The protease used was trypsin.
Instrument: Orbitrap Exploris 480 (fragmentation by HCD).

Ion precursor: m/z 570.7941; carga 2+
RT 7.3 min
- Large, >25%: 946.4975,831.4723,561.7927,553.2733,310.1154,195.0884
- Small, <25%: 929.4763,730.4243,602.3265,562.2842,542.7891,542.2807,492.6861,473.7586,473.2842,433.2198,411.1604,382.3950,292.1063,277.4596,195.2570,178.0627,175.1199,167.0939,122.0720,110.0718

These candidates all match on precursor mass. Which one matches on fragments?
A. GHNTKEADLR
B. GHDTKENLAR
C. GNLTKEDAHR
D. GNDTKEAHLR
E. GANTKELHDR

B.

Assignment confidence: confident, 99%
Marked peaks:
175.1199,y1 +R
473.2842,y4 +NLA
602.3265,y5 +E
730.4243,y6 +K
831.4723,y7 +T
946.4975,y8 +D
473.7586,y8²⁺
542.2807,y9²⁺ +H
195.0884,b2 +GH
310.1154,b3 +D
411.1604,b4 +T
929.4763,y8-NH3
292.1063,b3-H2O
167.0939,a2
561.7927,prec-H2O²⁺
562.2842,prec-NH3²⁺
110.0718,Imm-H